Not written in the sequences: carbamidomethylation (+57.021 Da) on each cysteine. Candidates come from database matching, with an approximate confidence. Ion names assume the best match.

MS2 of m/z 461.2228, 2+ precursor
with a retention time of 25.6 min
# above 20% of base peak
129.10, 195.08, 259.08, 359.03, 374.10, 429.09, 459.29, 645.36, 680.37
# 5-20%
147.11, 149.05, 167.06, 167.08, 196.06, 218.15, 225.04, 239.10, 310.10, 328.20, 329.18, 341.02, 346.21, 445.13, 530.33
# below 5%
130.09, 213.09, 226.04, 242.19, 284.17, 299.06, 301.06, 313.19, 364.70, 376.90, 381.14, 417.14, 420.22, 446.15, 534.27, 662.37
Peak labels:
  147.11 y1
  218.15 y2
  346.21 y3
  459.29 y4
  530.33 y5
  645.36 y6
  129.10 y1-H2O
  130.09 y1-NH3
  328.20 y3-H2O
  329.18 y3-NH3
  213.09 b2-CH4SO
  259.08 b2-H2O
  374.10 b3-H2O
  313.19 int. AIQ
Assignment: EM(+15.99)DAIQAK
Chance of being right: 99%
Mods: oxidation on M2 | Chemical formula: C37H64N10O15S | Calculated mass: 920.4273 Da | Error: +4.0 ppm | Intensity explained: 42% | Organism: Homo sapiens | Order not shown by the fragments: E1-M2

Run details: Organism(s): Homo sapiens. Digest: trypsin. Fragmentation method: HCD.